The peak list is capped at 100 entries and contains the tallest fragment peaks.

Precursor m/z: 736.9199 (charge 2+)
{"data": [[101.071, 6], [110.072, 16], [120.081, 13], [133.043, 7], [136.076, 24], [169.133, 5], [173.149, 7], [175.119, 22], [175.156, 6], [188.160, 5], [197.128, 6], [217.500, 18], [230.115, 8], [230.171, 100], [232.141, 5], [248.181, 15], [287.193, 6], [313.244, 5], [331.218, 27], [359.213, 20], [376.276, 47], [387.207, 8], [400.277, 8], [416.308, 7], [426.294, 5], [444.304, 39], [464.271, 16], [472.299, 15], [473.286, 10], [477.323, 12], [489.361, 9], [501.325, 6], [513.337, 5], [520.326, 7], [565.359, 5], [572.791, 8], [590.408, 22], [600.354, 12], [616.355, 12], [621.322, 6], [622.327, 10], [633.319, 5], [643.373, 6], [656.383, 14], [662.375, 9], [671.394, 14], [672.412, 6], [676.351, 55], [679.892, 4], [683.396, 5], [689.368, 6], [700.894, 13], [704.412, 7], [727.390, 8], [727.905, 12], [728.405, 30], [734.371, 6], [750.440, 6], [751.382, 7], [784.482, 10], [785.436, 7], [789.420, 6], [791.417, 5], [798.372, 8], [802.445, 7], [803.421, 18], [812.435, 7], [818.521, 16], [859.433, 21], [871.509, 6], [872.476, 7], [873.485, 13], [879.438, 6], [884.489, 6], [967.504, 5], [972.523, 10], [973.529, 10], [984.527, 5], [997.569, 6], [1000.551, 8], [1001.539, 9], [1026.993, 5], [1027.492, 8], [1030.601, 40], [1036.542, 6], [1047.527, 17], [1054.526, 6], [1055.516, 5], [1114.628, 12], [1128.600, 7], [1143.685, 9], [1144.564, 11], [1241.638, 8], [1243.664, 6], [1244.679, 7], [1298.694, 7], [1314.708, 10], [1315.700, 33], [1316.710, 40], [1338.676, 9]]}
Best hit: (tmt)-ELQALSEQLGR - 0.99
Modified residues: a TMT 6/10/11-plex tag on the N-terminus
Intensity explained: 32%
Backbone bonds with an ion: 10 of 10
Precursor neutral mass: 1471.825 Da
Residues the ladder does not order: none
Matched peaks: {"230.171": "intact tag", "444.304": "a2", "728.405": "parent-NH3++", "331.218": "a1", "175.119": "y1", "359.213": "b1", "472.299": "b2", "671.394": "b4", "873.485": "y8", "1114.628": "y10", "600.354": "b3", "727.905": "parent-H2O++", "784.482": "b5", "473.286": "y4", "1001.539": "y9", "1000.551": "b7", "802.445": "y7", "1298.694": "b10", "1128.600": "b8", "101.071": "immonium Q", "689.368": "y6", "871.509": "b6", "984.527": "y9-NH3", "232.141": "y2"}
Probable co-eluting peptide: (tmt)-TLPDEVLTK(tmt), 2+, precursor 737.45. Ions: y1 376.276, y2 477.323, y3 590.408, b4 656.383, y5 818.521, b6 884.489, y7 1030.601, y8 1143.685

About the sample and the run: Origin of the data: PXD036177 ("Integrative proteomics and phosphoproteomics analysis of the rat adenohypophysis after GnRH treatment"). Source organism: Rattus norvegicus. The digest was prepared with trypsin. Mass spectrometer Q Exactive HF, fragmentation HCD.